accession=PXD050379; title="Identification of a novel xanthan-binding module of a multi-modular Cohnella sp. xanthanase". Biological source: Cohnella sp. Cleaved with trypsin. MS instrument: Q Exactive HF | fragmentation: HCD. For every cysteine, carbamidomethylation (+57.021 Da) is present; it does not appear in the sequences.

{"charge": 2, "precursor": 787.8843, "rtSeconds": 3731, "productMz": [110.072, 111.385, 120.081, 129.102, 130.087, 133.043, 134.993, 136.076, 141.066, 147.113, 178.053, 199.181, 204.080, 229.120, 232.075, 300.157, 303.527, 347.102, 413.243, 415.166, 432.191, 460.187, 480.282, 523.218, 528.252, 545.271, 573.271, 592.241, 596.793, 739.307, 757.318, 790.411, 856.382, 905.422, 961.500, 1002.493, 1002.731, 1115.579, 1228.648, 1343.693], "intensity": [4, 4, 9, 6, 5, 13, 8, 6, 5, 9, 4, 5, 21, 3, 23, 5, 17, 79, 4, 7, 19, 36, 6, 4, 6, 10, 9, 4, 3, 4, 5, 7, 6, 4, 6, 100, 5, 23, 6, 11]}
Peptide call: CADLLPDYFSFVK
ID confidence: 99%
Molecular formula: C74H107N15O21S | Calculated monoisotopic mass: 1573.7487 Da | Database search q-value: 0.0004 | Precursor neutral mass: 1573.754 Da
Labelled peaks:
147.113	y1+
480.282	y4+
790.411	y6+
1002.493	y8+
1115.579	y9+
1343.693	y11+
232.075	b2+
347.102	b3+
460.187	b4+
573.271	b5+
129.102	y1-H2O+
130.087	y1-NH3+
133.043	a1+
204.080	a2+
432.191	a4+
229.120	int(DL)
300.157	int(ADL)
413.243	int(ADLL)
523.218	int(PDYF)
757.318	int(PDYFSF)
120.081	imm. F
136.076	imm. Y